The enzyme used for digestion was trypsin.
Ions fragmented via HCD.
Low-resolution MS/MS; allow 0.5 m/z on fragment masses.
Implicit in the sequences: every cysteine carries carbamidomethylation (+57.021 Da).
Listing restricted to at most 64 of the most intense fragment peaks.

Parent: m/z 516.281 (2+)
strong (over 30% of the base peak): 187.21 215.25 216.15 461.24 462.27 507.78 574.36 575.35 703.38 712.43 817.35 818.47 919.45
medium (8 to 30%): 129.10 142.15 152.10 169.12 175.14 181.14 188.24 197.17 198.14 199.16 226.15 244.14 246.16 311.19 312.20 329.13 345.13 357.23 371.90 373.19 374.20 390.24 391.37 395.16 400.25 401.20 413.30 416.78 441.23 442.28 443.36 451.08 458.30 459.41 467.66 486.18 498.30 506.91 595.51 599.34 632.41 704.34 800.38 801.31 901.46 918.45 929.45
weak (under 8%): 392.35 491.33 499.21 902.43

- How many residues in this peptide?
  The peptide has 9 residues.

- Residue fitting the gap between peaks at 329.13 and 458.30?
  The match is glutamate (E): gap 129.17, residue mass 129.04.

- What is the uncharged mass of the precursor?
  That works out to 1030.547 Da: (m/z − 1.00728) × 2.

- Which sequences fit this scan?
  LTNELSQAR
Confidence in the match: 0.99
Close rivals: none in contention

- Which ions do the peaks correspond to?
  y(1) = 175.14, a(2) = 187.21, b(2)-H2O = 197.17, b(2) = 215.25, y(2) = 246.16, b(3)-H2O = 311.19, b(3) = 329.13, y(3)-NH3 = 357.23, y(3) = 374.20, b(4)-NH3 = 441.23, b(4) = 458.30, y(4) = 461.24, y(4) iso1 = 462.27, y(5) = 574.36, y(6) = 703.38, y(7)-NH3 = 800.38, y(7)-NH3 iso1 = 801.31, y(7) = 817.35, y(8)-NH3 = 901.46, y(8) = 918.45